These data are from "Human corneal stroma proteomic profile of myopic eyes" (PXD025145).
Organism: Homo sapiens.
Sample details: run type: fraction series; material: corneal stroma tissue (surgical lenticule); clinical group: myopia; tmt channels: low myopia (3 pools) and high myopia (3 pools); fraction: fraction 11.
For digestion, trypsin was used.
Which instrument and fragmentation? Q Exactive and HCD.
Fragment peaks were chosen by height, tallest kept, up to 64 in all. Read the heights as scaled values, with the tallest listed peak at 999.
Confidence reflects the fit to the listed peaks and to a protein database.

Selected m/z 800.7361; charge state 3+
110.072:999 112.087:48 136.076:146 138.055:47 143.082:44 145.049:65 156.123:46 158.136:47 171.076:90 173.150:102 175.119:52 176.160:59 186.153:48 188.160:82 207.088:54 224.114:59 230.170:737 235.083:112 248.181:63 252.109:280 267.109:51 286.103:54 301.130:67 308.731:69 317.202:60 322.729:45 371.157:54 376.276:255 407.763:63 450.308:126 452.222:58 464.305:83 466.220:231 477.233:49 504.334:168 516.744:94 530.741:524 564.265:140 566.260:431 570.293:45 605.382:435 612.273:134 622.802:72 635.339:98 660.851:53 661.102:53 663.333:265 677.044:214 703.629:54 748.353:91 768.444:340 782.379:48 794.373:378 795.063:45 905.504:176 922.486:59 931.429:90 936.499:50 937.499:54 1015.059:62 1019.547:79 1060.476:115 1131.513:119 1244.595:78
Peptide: (tmt)-SC(cam)SVMHEALHNHYTQK(tmt)
Estimated confidence: confident
Alternative assignments: -
Modifications: a TMT 6/10/11-plex tag on the N-terminus, carbamidomethylation on C2 and a TMT 6/10/11-plex tag on K16 | Calculated mass: 2399.1880 Da | Mass error: -0.6 ppm | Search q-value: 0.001 | Neutral mass: 2399.186 Da
Fragment assignments:
110.072 999 imm(H)
112.087 48 unassigned
136.076 146 imm(Y)
138.055 47 unassigned
143.082 44 unassigned
145.049 65 unassigned
156.123 46 unassigned
158.136 47 unassigned
171.076 90 unassigned
173.150 102 unassigned
175.119 52 unassigned
176.160 59 unassigned
186.153 48 unassigned
188.160 82 unassigned
207.088 54 unassigned
224.114 59 internal HN-CO
230.170 737 cleaved tag
235.083 112 unassigned
248.181 63 unassigned
252.109 280 internal HN
267.109 51 internal HE
286.103 54 unassigned
301.130 67 internal HY
308.731 69 unassigned
317.202 60 b1
322.729 45 unassigned
371.157 54 unassigned
376.276 255 y1
407.763 63 unassigned
450.308 126 unassigned
452.222 58 unassigned
464.305 83 unassigned
466.220 231 b6++
477.233 49 b2
504.334 168 y2
516.744 94 unassigned
530.741 524 b7++
564.265 140 b3
566.260 431 b8++
570.293 45 y7-NH3++
605.382 435 y3
612.273 134 unassigned
622.802 72 b9++
635.339 98 a4
660.851 53 unassigned
661.102 53 unassigned
663.333 265 b4
677.044 214 unassigned
703.629 54 unassigned
748.353 91 b11++
768.444 340 y4
782.379 48 unassigned
794.373 378 b5
795.063 45 prec-NH3+++
905.504 176 y5
922.486 59 unassigned
931.429 90 b6
936.499 50 unassigned
937.499 54 unassigned
1015.059 62 unassigned
1019.547 79 y6
1060.476 115 b7
1131.513 119 b8
1244.595 78 b9